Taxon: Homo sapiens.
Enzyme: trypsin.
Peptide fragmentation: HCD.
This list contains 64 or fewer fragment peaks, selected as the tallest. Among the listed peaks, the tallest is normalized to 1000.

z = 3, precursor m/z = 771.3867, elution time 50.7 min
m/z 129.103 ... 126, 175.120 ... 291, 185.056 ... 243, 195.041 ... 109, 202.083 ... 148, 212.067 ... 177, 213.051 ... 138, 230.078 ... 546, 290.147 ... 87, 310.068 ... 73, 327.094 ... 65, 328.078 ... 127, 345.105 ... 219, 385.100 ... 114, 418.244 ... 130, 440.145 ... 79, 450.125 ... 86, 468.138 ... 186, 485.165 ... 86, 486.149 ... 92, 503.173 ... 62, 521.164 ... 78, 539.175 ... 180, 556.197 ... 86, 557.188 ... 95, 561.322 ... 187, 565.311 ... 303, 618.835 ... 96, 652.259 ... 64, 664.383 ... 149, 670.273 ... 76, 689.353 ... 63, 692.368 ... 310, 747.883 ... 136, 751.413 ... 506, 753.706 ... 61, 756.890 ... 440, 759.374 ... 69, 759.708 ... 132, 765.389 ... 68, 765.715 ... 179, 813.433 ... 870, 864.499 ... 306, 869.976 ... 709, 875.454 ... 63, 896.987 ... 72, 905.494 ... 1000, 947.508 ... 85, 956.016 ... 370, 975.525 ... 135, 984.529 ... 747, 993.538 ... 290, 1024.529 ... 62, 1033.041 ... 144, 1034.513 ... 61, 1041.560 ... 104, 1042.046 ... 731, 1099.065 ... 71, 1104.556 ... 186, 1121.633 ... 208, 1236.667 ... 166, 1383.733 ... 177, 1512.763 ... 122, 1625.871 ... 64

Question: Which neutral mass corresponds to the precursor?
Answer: Taking the proton mass 1.00728 off the m/z and then multiplying by 3 gives 2311.138 Da.

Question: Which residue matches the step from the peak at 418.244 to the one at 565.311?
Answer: It works out to 147.067, which fits phenylalanine (F) (residue mass 147.068).

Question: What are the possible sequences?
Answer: DNN[+0.9840]GTALLEFDKELSVFKDR
Conf.: firm

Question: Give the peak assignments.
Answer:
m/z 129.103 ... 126 [unknown], 175.120 ... 291 [y1], 185.056 ... 243 [unknown], 195.041 ... 109 [unknown], 202.083 ... 148 [a2], 212.067 ... 177 [b2-H2O], 213.051 ... 138 [b2-NH3], 230.078 ... 546 [b2], 290.147 ... 87 [y2], 310.068 ... 73 [unknown], 327.094 ... 65 [b3-H2O], 328.078 ... 127 [b3-NH3], 345.105 ... 219 [b3], 385.100 ... 114 [b4-NH3], 418.244 ... 130 [y3], 440.145 ... 79 [unknown], 450.125 ... 86 [unknown], 468.138 ... 186 [unknown], 485.165 ... 86 [b5-H2O], 486.149 ... 92 [b5-NH3], 503.173 ... 62 [b5], 521.164 ... 78 [unknown], 539.175 ... 180 [unknown], 556.197 ... 86 [b6-H2O], 557.188 ... 95 [b6-NH3], 561.322 ... 187 [y9++], 565.311 ... 303 [y4], 618.835 ... 96 [y10++], 652.259 ... 64 [unknown], 664.383 ... 149 [y5], 670.273 ... 76 [b7-NH3], 689.353 ... 63 [unknown], 692.368 ... 310 [y11++], 747.883 ... 136 [y12-H2O++], 751.413 ... 506 [y6], 753.706 ... 61 [unknown], 756.890 ... 440 [y12++], 759.374 ... 69 [unknown], 759.708 ... 132 [unknown], 765.389 ... 68 [precursor-H2O+++], 765.715 ... 179 [precursor-NH3+++], 813.433 ... 870 [y13++], 864.499 ... 306 [y7], 869.976 ... 709 [y14++], 875.454 ... 63 [unknown], 896.987 ... 72 [y15-NH3++], 905.494 ... 1000 [y15++], 947.508 ... 85 [y16-NH3++], 956.016 ... 370 [y16++], 975.525 ... 135 [y8-H2O], 984.529 ... 747 [y17++], 993.538 ... 290 [y8], 1024.529 ... 62 [unknown], 1033.041 ... 144 [y18-H2O++], 1034.513 ... 61 [unknown], 1041.560 ... 104 [unknown], 1042.046 ... 731 [y18++], 1099.065 ... 71 [y19++], 1104.556 ... 186 [unknown], 1121.633 ... 208 [y9], 1236.667 ... 166 [y10], 1383.733 ... 177 [y11], 1512.763 ... 122 [y12], 1625.871 ... 64 [y13]

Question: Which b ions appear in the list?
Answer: b2, b3 and b5.

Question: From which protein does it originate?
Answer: Inositol polyphosphate-5-phosphatase A (INPP5A, Q14642), residues 296 to 315.

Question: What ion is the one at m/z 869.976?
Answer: For m/z 869.976, the assignment is y14++: the last 14 residues (LLEFDKELSVFKDR), charge 2+.